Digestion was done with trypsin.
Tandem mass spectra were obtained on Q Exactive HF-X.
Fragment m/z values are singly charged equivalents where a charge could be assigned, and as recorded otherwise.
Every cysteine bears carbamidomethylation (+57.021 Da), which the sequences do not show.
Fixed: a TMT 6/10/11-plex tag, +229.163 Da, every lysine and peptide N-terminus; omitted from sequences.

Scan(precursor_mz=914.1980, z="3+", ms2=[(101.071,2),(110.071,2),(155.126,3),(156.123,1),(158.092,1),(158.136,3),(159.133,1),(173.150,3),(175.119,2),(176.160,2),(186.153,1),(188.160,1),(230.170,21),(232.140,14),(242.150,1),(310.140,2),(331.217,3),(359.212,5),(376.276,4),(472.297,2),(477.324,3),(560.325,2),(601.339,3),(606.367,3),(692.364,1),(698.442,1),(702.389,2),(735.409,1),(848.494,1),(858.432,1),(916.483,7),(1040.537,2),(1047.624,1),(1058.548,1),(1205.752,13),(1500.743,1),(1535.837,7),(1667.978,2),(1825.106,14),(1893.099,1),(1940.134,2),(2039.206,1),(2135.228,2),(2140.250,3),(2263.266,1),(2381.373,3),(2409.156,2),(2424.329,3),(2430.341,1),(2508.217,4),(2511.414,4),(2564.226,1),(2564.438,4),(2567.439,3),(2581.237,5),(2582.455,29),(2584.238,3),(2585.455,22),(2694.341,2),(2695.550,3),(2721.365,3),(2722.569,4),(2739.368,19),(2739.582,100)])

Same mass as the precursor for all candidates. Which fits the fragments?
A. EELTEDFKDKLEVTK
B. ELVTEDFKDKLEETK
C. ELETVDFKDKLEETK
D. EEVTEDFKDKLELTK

C
The counts of b and y ions that match are 7 for A, 14 for B, 18 for C and 3 for D.

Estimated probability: 0.99
Annotated peaks: 230.17 (cleaved tag), 331.22 (a1), 359.21 (b1), 376.28 (y1), 472.30 (b2), 477.32 (y2), 601.34 (b3), 606.37 (y3), 702.39 (b4), 735.41 (y4), 848.49 (y5), 916.48 (b6), 1205.75 (y6), 1535.84 (b9), 1825.11 (y9), 1893.10 (b10), 1940.13 (y10), 2039.21 (y11), 2135.23 (b12), 2140.25 (y12)